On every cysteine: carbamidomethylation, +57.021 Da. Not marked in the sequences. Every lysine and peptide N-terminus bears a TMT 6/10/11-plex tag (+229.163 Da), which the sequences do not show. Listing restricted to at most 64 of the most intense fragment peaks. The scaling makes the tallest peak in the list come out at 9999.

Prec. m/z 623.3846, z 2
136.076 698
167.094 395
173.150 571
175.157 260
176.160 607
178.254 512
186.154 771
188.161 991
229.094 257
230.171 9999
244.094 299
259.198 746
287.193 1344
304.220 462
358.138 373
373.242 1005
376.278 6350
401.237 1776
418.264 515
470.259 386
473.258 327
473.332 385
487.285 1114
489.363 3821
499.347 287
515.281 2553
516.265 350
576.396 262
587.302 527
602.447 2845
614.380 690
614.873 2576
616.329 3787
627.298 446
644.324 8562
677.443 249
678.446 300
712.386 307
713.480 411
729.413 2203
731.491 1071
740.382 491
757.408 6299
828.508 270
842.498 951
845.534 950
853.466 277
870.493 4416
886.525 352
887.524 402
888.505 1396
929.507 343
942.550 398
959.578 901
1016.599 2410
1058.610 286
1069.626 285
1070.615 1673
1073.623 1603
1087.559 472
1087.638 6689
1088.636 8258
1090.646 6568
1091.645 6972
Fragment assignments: tag ion 230.171; b4 644.324; y1 376.278; b5 757.408; b6 870.493; y2 489.363; a4 616.329; y3 602.447; p-NH3²⁺ 614.873; b3 515.281; a5 729.413; b2 401.237; b1 287.193; a3 487.285; y4 731.491; a2 373.242; a6 842.498; y5 845.534; y6 959.578; a1 259.198; p-H2O²⁺ 614.380; b5-NH3 740.382; b4-NH3 627.298; y4-H2O 713.480; y6-NH3 942.550; NNE internal 358.138; NE internal 244.094; b6-NH3 853.466; y5-NH3 828.508; NN internal 229.094
Proposed peptide: GNNELLK, 99%
Modifications: only the fixed ones
Molecular formula: C49[13C]8H98N12[15N]2O16
Precursor mass error: +4.2 ppm
Bonds covered: 6 of 6
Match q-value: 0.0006
Organism: Desulfitobacterium hafniense
Precursor neutral mass: 1244.755 Da
Order taken from the database: none

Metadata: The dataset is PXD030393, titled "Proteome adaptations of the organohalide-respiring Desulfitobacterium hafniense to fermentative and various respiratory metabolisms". The sample was prepared from Desulfitobacterium hafniense DCB-2. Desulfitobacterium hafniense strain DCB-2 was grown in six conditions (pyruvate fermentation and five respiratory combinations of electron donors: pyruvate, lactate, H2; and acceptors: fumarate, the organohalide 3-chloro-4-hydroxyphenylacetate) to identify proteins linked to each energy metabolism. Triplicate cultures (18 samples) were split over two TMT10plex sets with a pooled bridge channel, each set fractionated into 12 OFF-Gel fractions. Experimental condition: strain: DCB-2; material: cells; extract: OFF-Gel peptide fraction; fraction: 06. Cleaved with trypsin. MS2 spectra: HCD, acquired on Orbitrap Fusion Lumos.